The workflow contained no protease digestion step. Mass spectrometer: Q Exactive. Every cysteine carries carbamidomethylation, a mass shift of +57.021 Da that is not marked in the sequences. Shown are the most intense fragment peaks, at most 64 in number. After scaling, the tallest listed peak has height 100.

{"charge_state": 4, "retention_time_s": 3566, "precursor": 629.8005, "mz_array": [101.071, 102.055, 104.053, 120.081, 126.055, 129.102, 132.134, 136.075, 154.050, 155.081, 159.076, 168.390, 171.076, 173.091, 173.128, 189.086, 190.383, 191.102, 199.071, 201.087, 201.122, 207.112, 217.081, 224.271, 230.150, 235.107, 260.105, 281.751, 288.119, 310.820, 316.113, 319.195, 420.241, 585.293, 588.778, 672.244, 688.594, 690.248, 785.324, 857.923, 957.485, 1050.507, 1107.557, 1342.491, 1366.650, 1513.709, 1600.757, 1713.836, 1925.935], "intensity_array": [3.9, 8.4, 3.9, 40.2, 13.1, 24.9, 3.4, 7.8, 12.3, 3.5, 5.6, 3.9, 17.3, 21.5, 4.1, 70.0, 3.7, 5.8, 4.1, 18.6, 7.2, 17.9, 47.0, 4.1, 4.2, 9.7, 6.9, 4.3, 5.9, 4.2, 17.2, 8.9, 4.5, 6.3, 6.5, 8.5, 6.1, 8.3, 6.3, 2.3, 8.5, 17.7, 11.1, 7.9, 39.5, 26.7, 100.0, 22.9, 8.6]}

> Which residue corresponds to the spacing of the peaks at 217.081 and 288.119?
The step is 71.038; alanine (A) has residue mass 71.037 and matches it.

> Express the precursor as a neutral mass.
Using (m/z − 1.00728) × 4, the mass is 2515.173 Da.

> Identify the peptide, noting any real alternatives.
SEAEDASLLSFMQGYMKHATKTA
Confidence in the match: 99%

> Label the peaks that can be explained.
  191.102 y2
  319.195 y3
  420.241 y4
  1107.557 y10
  1366.650 y12
  1513.709 y13
  1600.757 y14
  1713.836 y15
  957.485 y17++
  1050.507 y19++
  217.081 b2
  288.119 b3
  690.248 b7
  173.091 y2-H2O
  199.071 b2-H2O
  672.244 b7-H2O
  785.324 b8-H2O
  189.086 a2
  159.076 int. AS
  173.128 int. SL-CO
  201.087 int. EA
  201.122 int. SL
  207.112 int. SF-CO
  230.150 int. TK
  235.107 int. SF
  260.105 int. MQ
  316.113 int. AED
  101.071 imm. Q
  102.055 imm. E
  104.053 imm. M
  120.081 imm. F
  136.075 imm. Y